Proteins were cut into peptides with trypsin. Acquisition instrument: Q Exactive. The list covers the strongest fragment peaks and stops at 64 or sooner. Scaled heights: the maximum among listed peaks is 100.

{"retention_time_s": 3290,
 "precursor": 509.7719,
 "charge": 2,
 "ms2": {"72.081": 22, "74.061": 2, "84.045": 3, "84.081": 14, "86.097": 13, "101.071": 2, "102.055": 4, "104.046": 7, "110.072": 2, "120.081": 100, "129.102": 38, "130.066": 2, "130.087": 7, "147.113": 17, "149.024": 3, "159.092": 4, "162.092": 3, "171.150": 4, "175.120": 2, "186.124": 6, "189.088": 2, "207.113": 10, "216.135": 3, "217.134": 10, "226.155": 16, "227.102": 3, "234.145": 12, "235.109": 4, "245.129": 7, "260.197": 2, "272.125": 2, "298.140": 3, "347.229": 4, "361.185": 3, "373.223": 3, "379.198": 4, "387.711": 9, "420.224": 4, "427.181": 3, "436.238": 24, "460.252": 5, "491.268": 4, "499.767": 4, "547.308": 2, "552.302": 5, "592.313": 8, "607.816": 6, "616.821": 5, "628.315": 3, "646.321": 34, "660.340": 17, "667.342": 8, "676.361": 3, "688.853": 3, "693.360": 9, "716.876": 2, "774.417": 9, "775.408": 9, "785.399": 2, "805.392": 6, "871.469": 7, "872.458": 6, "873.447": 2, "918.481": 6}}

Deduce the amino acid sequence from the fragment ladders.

A neutral mass of 1017.529 Da follows from the precursor at m/z 509.7719 with charge 2+.

y ions, from the C-terminus, starting at water plus a proton (19.018):
y1 147.113: +128.095 = K
y2 234.145: +87.032 = S
y3 420.224: +186.079 = W
y5 646.321: +226.097 = a gap that fits E + P (order open)
y6 774.417: +128.096 = K
y7 871.469: +97.052 = P
Last y ion to MH+: 147.07 = F

Reading from the N-terminal end, the b series starts at a proton (1.007):
b2 245.129: +244.122 = a gap that fits F + P, or L/I + M (order open)
b3 373.223: +128.094 = K
b 785.399: +412.176 = an unread stretch
Delta (MH+ - H2O - last b): 215.13 = a gap that fits K + S (order open)

Result: FPK(226.097 Da)WSK, incomplete where a mass is shown.

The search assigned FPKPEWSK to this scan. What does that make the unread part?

226.097 = PE (calculated 226.095)
The whole peptide comes to 1017.528 Da, against 1017.529 measured.

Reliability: confident, 99%
Assignments: y1 147.113; y2 234.145; y3 420.224; y5 646.321; y6 774.417; y6 2+ 387.711; y7 871.469; y7 2+ 436.238; b2 245.129; b3 373.223; b6 785.399; y1-H2O 129.102; y1-NH3 130.087; y2-H2O 216.135; y5-H2O 628.315; y6-NH3 2+ 379.198; a2 217.134; internal PK 226.155; internal PE 227.102; Imm-E-H2O 84.045; Imm-K-NH3 84.081; Imm-E 102.055; Imm-F 120.081; Imm-W 159.092